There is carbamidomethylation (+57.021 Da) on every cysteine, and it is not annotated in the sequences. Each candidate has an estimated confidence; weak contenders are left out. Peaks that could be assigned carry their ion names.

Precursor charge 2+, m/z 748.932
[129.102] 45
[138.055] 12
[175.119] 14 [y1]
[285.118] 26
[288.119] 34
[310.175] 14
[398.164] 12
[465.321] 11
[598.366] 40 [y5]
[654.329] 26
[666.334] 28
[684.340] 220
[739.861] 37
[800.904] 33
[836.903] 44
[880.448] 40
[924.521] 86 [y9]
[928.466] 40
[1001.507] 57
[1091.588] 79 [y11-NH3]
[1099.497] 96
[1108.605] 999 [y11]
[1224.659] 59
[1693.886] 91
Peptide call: FLKPSPAASPIVNR
Conf.: fairly high
Runners-up: none close
PTMs: none
Intensity explained: 57%
Bond coverage: 4 of 13
Measured neutral mass: 1495.849 Da

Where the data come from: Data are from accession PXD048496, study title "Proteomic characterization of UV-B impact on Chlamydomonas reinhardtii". Species: Chlamydomonas reinhardtii. Recorded for this sample: material: cells, membrane-enriched pellet; treatment: control (UV-B blocked); time: 16 h; medium: High Salt Medium. Digestion: trypsin. Instrument: Q Exactive HF.